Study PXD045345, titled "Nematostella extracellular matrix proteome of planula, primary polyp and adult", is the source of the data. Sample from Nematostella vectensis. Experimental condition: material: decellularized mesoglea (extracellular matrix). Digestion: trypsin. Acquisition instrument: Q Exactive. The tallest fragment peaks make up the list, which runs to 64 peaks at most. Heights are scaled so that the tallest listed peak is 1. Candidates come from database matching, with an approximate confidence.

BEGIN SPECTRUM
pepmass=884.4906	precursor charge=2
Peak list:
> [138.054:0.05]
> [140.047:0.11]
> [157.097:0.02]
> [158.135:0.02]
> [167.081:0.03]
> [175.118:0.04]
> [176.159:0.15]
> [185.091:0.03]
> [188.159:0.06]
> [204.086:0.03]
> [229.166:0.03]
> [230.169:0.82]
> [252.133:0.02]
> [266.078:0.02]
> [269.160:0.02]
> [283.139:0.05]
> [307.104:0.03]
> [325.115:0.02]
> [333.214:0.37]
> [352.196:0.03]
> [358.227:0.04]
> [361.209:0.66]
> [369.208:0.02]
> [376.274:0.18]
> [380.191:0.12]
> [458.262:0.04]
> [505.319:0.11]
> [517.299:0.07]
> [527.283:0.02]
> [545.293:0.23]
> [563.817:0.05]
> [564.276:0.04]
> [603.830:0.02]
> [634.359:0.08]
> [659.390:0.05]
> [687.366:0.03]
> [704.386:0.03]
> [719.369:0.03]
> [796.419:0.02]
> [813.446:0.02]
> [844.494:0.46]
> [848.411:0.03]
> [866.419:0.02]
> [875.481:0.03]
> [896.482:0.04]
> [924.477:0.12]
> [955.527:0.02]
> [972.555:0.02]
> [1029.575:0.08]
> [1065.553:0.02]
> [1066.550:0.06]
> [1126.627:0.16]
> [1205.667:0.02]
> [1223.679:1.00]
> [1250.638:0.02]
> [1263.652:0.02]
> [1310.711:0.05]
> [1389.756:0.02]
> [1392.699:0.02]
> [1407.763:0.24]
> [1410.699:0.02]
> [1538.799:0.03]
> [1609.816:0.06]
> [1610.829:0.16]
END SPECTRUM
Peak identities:
157.097	internal PS-CO
167.081	internal PS-H2O
185.091	internal PS
230.169	cleaved tag
252.133	internal PPG
283.139	internal PGQ
333.214	a1
361.209	b1
376.274	y1
380.191	internal PPGQ
458.262	b2
505.319	y2
517.299	a3
527.283	b3-H2O
545.293	b3
563.817	y8(2+)
564.276	internal PSPPGQ
603.830	y9-NH3(2+)
634.359	y3
704.386	y11(2+)
796.419	b6
844.494	y5
875.481	precursor-H2O(2+)
896.482	a7
924.477	b7
955.527	y6-NH3
972.555	y6
1029.575	y7
1126.627	y8
1205.667	y9-H2O
1223.679	y9
1263.652	b10
1310.711	y10
1389.756	y11-H2O
1392.699	b11
1407.763	y11
Proposed peptide: [+229.1629]-MPSPPGQPLEEK[+229.1629]
Confidence in the match: confident, 99%
PTMs: a TMT 6/10/11-plex tag on the N-terminus and a TMT 6/10/11-plex tag on K12; Formula: C73[13C]8H132N16[15N]2O23S; Calculated mass: 1766.9643 Da; Error: +1.4 ppm; Neutral mass: 1766.967 Da; Order not fixed by the main ion series: P8-L9